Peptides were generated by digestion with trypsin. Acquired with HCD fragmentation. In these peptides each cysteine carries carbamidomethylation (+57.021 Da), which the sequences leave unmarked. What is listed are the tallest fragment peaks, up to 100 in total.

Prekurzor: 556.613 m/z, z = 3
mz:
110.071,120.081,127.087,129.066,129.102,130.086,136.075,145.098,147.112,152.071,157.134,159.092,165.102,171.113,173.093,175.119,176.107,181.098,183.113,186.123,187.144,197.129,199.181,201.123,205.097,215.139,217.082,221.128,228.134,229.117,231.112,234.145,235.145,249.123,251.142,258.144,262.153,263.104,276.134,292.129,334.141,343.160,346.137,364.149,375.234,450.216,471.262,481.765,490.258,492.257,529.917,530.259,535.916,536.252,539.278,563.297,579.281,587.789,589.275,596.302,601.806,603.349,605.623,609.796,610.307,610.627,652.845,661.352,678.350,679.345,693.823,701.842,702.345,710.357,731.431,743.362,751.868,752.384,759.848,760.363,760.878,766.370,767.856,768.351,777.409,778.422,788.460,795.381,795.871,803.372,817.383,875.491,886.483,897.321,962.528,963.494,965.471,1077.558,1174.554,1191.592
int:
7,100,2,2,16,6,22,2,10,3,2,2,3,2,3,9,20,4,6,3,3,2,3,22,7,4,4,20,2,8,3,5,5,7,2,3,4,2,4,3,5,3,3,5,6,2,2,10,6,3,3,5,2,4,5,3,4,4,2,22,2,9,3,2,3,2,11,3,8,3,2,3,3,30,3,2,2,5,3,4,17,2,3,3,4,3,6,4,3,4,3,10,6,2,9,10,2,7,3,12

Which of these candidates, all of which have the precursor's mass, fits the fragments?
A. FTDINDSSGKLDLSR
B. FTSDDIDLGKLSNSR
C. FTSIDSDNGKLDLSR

A, sequence FTDINDSSGKLDLSR. b and y ion matches: 19 for A, 5 for B and 11 for C.

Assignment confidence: very strong, 99%
Explained peaks: 120.081 (imm(F)); 175.119 (y1+); 183.113 (int. LS-H2O); 186.123 (int. GK); 201.123 (int. LS); 217.082 (int. TD); 221.128 (a2+); 228.134 (int. IN); 229.117 (int. DI); 231.112 (b2-H2O+); 249.123 (b2+); 262.153 (y2+); 343.160 (int. DIN); 346.137 (b3-H2O+); 364.149 (b3+); 375.234 (y3+); 481.765 (y9++); 490.258 (y4+); 539.278 (y10++); 587.789 (y11-NH3++); 596.302 (y11++); 603.349 (y5+); 652.845 (y12++); 701.842 (y13-NH3++); 702.345 (y13-NH3++ 13C); 710.357 (y13++); 731.431 (y6+); 751.868 (y14-H2O++); 760.878 (y14++); 788.460 (y7+); 875.491 (y8+); 962.528 (y9+); 1077.558 (y10+); 1174.554 (y11-NH3+); 1191.592 (y11+)